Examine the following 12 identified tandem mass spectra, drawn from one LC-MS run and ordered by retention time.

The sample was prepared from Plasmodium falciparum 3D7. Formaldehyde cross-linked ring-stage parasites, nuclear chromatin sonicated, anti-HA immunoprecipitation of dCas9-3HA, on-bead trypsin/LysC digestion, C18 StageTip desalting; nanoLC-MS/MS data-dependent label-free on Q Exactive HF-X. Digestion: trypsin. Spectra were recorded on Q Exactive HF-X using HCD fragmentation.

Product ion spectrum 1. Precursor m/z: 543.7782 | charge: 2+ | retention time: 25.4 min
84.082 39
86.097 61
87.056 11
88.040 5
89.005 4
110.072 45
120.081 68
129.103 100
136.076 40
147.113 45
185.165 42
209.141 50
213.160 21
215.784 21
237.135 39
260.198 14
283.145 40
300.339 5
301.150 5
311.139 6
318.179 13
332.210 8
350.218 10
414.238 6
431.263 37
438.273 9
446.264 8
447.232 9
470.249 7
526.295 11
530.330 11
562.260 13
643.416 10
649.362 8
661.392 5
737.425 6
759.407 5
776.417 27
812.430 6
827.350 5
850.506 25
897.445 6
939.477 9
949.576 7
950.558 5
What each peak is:
mz,ion
147.11,y1+
260.20,y2+
446.26,y4+
661.39,y6+
776.42,y7+
939.48,y8+
470.25,y8++
311.14,b2+
827.35,b7+
129.10,y1-H2O+
283.15,a2+
84.08,imm(K-NH3)
86.10,imm(L/I)
88.04,imm(D)
120.08,imm(F)
136.08,imm(Y)
Top hit: FYDSKGEIK (confident, 99%)
Precursor mass error: +2.3 ppm
Observed mass: 1085.542 Da

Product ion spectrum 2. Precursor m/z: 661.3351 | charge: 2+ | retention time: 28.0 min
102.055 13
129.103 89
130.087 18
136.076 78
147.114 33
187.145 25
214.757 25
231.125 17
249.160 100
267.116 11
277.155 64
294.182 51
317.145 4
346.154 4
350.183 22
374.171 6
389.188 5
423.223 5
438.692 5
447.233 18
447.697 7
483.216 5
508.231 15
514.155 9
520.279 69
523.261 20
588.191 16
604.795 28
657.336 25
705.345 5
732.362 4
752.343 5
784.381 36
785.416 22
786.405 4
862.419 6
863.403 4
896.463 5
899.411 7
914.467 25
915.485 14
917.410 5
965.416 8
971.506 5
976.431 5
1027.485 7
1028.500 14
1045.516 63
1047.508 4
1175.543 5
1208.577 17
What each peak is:
mz,ion
147.11,y1+
294.18,y2+
423.22,y3+
520.28,y4+
657.34,y5+
914.47,y7+
1045.52,y8+
523.26,y8++
1208.58,y9+
604.80,y9++
277.16,b2+
1028.50,b8+
1175.54,b9+
129.10,y1-H2O+
130.09,y1-NH3+
896.46,y7-H2O+
784.38,b6-H2O+
249.16,a2+
374.17,int(PEF)
389.19,int(MEK)
102.06,imm(E)
136.08,imm(Y)
Top hit: IYMEKHPEFK (confident, 99%)
Precursor mass error: +1.5 ppm
Observed mass: 1320.656 Da

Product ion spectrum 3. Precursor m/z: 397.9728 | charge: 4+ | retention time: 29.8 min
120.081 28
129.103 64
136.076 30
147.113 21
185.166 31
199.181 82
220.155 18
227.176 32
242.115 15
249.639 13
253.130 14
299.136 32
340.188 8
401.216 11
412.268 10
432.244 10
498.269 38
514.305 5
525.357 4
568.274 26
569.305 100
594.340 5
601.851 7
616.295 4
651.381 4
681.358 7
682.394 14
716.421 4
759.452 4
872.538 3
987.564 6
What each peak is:
mz,ion
147.11,y1+
412.27,y3+
525.36,y4+
759.45,y6+
872.54,y7+
987.56,y8+
601.85,y10++
651.38,y11++
129.10,y1-H2O+
120.08,imm(F)
Top hit: TGEVSKDISFLHKK (fairly confident, 90%)
Precursor mass error: +0.0 ppm
Observed mass: 1587.862 Da

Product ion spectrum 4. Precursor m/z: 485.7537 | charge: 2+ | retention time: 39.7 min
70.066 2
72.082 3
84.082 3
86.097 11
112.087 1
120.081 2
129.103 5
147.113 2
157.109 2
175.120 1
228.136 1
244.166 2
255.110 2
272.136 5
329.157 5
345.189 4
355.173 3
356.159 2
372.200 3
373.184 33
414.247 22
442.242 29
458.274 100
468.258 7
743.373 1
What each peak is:
mz,ion
147.11,y1+
743.37,y6+
228.14,b2+
129.10,y1-H2O+
84.08,imm(K-NH3)
86.10,imm(L/I)
120.08,imm(F)
Top hit: LNFNTYAK (fairly confident, 90%)
Precursor mass error: +0.9 ppm
Observed mass: 969.493 Da

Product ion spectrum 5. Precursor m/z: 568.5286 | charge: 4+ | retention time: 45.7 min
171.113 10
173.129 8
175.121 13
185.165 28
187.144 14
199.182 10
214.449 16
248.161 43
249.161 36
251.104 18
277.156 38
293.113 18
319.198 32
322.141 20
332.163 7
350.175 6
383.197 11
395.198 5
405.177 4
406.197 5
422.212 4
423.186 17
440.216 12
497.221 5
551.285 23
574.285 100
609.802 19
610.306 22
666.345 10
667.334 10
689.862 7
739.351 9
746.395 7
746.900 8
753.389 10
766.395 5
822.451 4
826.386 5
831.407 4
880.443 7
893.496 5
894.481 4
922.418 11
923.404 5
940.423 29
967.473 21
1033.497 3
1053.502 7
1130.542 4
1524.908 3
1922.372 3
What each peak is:
mz,ion
175.12,y1+
574.29,y9++
383.20,y9+++
609.80,y10++
666.35,y11++
831.41,y14++
497.22,b4+
610.31,b5+
739.35,b6+
826.39,b7+
940.42,b8+
1053.50,b9+
1033.50,y8-NH3+
1130.54,y9-NH3+
922.42,b8-H2O+
923.40,b8-NH3+
332.16,a3+
Top hit: LMDHIESNLAPNNRENFTR (fairly confident, 90%)
Precursor mass error: -0.4 ppm
Observed mass: 2270.085 Da

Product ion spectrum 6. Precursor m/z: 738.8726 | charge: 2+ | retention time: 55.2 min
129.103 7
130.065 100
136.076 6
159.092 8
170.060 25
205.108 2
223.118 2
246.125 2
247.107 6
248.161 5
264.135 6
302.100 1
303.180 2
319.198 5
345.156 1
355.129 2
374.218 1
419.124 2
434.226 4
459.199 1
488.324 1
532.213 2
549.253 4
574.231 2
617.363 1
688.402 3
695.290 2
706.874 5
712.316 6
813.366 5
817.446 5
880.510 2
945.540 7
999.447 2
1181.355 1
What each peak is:
mz,ion
488.32,y4+
617.36,y5+
688.40,y6+
817.45,y7+
945.54,y8+
419.12,b3+
532.21,b4+
355.13,b3-CH4SO+
706.87,precursor-CH4SO++
Top hit: [Acetyl]-M[Oxidation]DNIKEAEISLR (fairly confident, 90%)
Precursor mass error: +1.1 ppm
Observed mass: 1475.731 Da

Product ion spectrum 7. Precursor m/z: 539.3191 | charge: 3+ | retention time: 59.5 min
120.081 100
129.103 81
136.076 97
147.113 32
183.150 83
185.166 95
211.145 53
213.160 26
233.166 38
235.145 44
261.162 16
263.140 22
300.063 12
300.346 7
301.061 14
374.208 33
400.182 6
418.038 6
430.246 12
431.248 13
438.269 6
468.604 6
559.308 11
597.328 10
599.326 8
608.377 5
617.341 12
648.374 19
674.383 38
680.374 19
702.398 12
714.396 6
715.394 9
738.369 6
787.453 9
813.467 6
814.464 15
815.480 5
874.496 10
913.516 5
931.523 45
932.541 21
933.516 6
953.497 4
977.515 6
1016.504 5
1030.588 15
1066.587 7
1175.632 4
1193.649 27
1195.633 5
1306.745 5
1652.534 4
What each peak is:
mz,ion
147.11,y1+
674.38,y6+
787.45,y7+
874.50,y8+
931.52,y9+
1030.59,y10+
1193.65,y11+
597.33,y11++
1306.75,y12+
702.40,y13++
468.60,y13+++
213.16,b2+
129.10,y1-H2O+
913.52,y9-H2O+
1175.63,y11-H2O+
185.17,a2+
374.21,int(PIY)
400.18,int(IGND)
136.08,imm(Y)
Top hit: IVPIYVGSIGNDLKK (confident, 99%)
Precursor mass error: +0.6 ppm
Observed mass: 1614.935 Da

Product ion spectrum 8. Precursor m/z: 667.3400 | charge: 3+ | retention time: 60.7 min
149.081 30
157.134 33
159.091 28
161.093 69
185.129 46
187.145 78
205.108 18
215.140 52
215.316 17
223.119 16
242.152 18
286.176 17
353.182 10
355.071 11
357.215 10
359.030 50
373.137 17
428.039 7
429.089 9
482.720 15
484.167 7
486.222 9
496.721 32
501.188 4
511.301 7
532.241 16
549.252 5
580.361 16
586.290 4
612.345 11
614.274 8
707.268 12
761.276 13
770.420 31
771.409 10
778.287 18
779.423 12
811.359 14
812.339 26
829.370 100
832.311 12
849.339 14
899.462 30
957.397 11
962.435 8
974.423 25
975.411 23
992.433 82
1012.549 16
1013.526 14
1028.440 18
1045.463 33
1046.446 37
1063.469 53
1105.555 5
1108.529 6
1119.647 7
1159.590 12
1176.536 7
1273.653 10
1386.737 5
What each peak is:
mz,ion
511.30,y4+
612.35,y5+
770.42,y7+
899.46,y8+
1012.55,y9+
1159.59,y10+
1273.65,y11+
1386.74,y12+
242.15,b2+
486.22,b4+
614.27,b5+
357.22,y3-NH3+
586.29,a5+
Top hit: LQDEQLNFLEGTTHNLK (fairly confident, 90%)
Precursor mass error: -1.4 ppm
Observed mass: 1998.998 Da

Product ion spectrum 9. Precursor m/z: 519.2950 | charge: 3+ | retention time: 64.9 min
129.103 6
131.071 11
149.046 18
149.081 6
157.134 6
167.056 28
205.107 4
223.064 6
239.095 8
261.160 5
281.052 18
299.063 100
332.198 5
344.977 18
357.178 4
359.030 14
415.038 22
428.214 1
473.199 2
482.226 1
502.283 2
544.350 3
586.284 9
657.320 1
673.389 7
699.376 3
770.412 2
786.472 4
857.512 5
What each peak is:
mz,ion
544.35,y5+
673.39,y6+
786.47,y7+
857.51,y8+
473.20,b4+
586.28,b5+
699.38,b6+
770.41,b7+
129.10,y1-H2O+
Top hit: NKDDLIAIENIVAK (fairly confident, 90%)
Precursor mass error: +0.9 ppm
Observed mass: 1554.863 Da

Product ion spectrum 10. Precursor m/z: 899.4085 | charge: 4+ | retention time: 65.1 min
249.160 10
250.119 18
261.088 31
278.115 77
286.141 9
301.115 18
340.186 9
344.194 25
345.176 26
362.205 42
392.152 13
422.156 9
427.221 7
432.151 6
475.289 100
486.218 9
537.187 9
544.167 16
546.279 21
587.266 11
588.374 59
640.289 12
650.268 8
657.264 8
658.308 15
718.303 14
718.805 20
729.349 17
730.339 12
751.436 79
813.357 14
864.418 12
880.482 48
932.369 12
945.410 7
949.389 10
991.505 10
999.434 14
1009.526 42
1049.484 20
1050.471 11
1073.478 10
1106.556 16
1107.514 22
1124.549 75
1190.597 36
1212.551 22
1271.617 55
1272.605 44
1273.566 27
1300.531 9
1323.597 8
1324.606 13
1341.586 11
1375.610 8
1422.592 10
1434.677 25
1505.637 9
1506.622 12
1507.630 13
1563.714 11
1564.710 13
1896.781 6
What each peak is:
mz,ion
362.21,y3+
475.29,y4+
588.37,y5+
751.44,y6+
880.48,y7+
1009.53,y8+
1124.55,y9+
1271.62,y10+
1434.68,y11+
1563.71,y12+
1049.48,y24+++
278.12,b2+
392.15,b3+
949.39,b8+
1422.59,b22++
344.19,y3-H2O+
345.18,y3-NH3+
991.51,y8-H2O+
1106.56,y9-H2O+
1107.51,y9-NH3+
1564.71,y24-H2O++
261.09,b2-NH3+
432.15,b4-NH3+
932.37,b8-NH3+
250.12,a2+
301.12,int(NGE)
422.16,int(EEY)
537.19,int(DEEY)
Top hit: YNNGELEEYYKEKQNEEYFDEEYIIQSK (confident, 99%)
Precursor mass error: +1.4 ppm
Observed mass: 3593.605 Da

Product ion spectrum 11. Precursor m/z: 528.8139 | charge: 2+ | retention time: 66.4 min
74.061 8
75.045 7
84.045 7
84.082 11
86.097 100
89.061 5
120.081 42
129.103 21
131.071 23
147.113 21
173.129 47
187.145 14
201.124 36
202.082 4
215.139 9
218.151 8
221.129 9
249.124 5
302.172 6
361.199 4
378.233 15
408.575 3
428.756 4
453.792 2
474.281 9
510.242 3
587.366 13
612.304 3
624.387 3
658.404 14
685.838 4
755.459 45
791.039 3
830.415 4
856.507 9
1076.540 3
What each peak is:
mz,ion
361.20,y2+
474.28,y3+
587.37,y4+
658.40,y5+
755.46,y6+
378.23,y6++
856.51,y7+
428.76,y7++
201.12,b2+
302.17,b3+
173.13,a2+
187.15,int(LT-CO)
215.14,int(LT)
74.06,imm(T)
86.10,imm(L/I)
Top hit: SLTPAIIWR (confident, 99%)
Precursor mass error: +0.5 ppm
Observed mass: 1055.613 Da

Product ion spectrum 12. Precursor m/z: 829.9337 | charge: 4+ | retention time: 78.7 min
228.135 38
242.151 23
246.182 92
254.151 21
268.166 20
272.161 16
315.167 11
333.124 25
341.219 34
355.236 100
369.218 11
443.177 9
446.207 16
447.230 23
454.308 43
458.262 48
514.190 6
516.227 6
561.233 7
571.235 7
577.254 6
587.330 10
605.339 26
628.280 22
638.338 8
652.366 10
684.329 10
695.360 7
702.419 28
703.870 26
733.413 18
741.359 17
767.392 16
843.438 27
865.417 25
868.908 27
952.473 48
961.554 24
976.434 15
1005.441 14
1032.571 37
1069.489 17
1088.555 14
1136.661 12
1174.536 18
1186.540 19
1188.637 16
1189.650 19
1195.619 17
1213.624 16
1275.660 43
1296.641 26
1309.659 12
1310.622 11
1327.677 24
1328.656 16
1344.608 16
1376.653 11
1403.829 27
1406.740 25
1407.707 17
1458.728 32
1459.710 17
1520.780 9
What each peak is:
mz,ion
246.18,y2+
458.26,y4+
605.34,y5+
733.41,y6+
961.55,y8+
1032.57,y9+
1195.62,y10+
1309.66,y11+
1406.74,y12+
703.87,y12++
1520.78,y13+
1296.64,y22++
355.24,b3+
454.31,b4+
587.33,y5-H2O+
695.36,y12-NH3++
254.15,int(LGT-H2O)
272.16,int(LGT)
341.22,int(IQV)
443.18,int(PTED)
446.21,int(PNYA)
561.23,int(PNYAD)
571.24,int(PTEDQ)
Top hit: IIQVLGTPTEDQLKEMNPNYADIKFPDVK (fairly confident, 90%)
Precursor mass error: -0.1 ppm
Observed mass: 3315.706 Da